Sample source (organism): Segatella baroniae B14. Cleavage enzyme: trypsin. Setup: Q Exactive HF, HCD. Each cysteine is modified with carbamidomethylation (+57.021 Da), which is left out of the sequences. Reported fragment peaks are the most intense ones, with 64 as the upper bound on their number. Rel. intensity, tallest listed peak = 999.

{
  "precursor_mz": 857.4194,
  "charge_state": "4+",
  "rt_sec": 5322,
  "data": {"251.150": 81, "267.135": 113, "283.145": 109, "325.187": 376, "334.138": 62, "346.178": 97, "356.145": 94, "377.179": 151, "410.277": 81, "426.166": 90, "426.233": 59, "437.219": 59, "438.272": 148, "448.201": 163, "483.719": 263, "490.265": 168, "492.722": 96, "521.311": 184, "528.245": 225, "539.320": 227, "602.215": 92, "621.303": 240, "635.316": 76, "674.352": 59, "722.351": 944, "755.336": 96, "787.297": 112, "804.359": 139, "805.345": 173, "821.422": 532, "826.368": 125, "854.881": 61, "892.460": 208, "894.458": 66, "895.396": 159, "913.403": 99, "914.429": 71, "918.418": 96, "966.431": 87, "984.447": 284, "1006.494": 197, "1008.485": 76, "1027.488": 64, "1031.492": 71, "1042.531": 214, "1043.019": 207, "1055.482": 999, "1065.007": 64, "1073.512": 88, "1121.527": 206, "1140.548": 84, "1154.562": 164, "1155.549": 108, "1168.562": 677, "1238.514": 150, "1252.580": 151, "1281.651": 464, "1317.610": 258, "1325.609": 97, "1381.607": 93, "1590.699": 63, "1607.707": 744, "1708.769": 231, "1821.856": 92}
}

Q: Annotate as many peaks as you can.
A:
251.15,b2
325.19,int IPN
346.18,int TML
356.15,int PEE
377.18,y3
438.27,int IIPN
448.20,b8-H2O²⁺
483.72,b9-H2O²⁺
490.27,y4
492.72,b9²⁺
528.25,b10²⁺
539.32,int PNLLT
602.22,int PEEMD
621.30,y5
722.35,y6
755.34,b6
804.36,y14²⁺
821.42,y7
826.37,b7
854.88,y15²⁺
892.46,y8
895.40,b8-H2O
913.40,b8
966.43,b9-H2O
984.45,b9
1006.49,y9
1027.49,a10
1055.48,b10
1065.01,y19-NH3²⁺
1073.51,y19²⁺
1121.53,y10
1168.56,b11
1252.58,y11
1281.65,b12
1381.61,y12
1590.70,y14-NH3
1607.71,y14
1708.77,y15
1821.86,y16

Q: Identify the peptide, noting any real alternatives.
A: LHPDYEASAAIIPNLLTPEEMDNAVTMLSDR - confident

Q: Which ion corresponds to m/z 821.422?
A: The m/z 821.422 peak is y7, meaning the last 7 residues (VTMLSDR), charge 1+.

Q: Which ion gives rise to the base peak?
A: The peak at m/z 1055.482 belongs to b10, i.e. the first 10 residues (LHPDYEASAA), charge 1+.